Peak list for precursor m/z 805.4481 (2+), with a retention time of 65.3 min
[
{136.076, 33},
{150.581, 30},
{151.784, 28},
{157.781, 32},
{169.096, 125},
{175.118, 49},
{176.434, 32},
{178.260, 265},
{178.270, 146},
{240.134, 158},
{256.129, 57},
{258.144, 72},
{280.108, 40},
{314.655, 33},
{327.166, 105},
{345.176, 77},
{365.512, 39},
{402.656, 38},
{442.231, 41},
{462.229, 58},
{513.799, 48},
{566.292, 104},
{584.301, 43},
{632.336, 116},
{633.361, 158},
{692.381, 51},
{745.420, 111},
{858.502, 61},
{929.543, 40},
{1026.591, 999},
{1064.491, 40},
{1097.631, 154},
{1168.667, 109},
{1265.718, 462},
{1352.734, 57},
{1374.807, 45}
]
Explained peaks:
175.118: y1 +R
462.229: y4 +SAE
632.336: y6 +GL
745.420: y7 +L
858.502: y8 +L
929.543: y9 +A
1026.591: y10 +P
513.799: y10++
1097.631: y11 +A
1168.667: y12 +A
1265.718: y13 +P
633.361: y13++
1352.734: y14 +S
258.144: b3 +SGL
345.176: b4 +S
442.231: b5 +P
584.301: b7 +AA
240.134: b3-H2O
327.166: b4-H2O
566.292: b7-H2O
169.096: int(PA)
256.129: int(SPA)
Candidate: SGLSPAAPALLGLSAER (very strong, 99%)
Modified residues: none; Elemental formula: C70H120N20O23; Theoretical neutral mass: 1608.8835 Da; Mass error: -1.2 ppm; Explained intensity: 79%; Cleavages seen: 11 of 16; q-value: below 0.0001; Protein: Elongation factor 1-delta (EEF1D, A0A2I3NI67); Location: 137-153; Observed mass: 1608.882 Da; Order taken from the database: S1-L3, G12-L13, S14-E16

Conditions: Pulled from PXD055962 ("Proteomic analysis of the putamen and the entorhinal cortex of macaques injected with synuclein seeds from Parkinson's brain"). Experimental condition: organism: Papio (baboon). Cleavage enzyme: trypsin. Fragmentation: HCD; instrument: Orbitrap Fusion Lumos.